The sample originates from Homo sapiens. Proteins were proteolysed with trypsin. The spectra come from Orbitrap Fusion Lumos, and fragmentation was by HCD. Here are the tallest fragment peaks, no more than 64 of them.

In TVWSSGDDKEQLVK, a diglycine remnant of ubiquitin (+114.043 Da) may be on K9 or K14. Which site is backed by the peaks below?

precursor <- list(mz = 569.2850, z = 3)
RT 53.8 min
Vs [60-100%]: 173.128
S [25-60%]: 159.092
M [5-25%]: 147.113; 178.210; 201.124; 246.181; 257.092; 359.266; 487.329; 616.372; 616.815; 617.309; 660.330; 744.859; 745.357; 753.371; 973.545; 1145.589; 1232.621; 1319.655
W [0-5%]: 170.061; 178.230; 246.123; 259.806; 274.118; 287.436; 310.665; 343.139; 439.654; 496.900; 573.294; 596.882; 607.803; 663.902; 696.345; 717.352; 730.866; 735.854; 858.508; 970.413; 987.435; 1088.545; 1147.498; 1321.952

K9 fits y(1) at 147.113, y(2) at 246.181 and y(5) at 616.372; the alternative, K14, fails to. The peptide is TVWSSGDDK[+114.0429]EQLVK; the site is K9.

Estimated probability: 99%
Matched peaks: 147.113 (y(1)), 159.092 (immonium W), 173.128 (a(2)), 201.124 (b(2)), 246.123 (int(WS-CO)), 246.181 (y(2)), 274.118 (int(WS)), 359.266 (y(3)), 487.329 (y(4)), 573.294 (y(9) 2+), 607.803 (y(10)-H2O 2+), 616.372 (y(5)), 616.815 (y(10) 2+), 660.330 (y(11) 2+), 744.859 (y(12)-NH3 2+), 745.357 (y(12)-NH3 2+ isotope), 753.371 (y(12) 2+), 858.508 (y(6)), 973.545 (y(7)), 1145.589 (y(9)), 1232.621 (y(10)), 1319.655 (y(11))